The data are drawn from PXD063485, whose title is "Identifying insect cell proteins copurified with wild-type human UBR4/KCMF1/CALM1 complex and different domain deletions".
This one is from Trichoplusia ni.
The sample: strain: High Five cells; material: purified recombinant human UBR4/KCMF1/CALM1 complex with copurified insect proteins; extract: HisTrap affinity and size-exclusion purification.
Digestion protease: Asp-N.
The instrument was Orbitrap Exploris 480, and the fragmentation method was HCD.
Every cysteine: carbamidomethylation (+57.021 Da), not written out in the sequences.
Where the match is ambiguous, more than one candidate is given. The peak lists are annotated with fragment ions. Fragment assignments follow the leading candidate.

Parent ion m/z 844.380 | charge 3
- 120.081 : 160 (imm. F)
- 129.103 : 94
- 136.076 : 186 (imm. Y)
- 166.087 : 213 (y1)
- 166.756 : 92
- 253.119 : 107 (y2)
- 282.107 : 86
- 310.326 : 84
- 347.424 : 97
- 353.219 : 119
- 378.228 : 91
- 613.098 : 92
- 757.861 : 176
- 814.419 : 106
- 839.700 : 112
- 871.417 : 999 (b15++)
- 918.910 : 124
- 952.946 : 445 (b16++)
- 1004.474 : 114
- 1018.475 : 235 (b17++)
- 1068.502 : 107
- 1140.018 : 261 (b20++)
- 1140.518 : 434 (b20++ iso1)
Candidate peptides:
  DELTRRQGWEAGNIDYMGADSF [possible]
Neutral mass: 2530.118 Da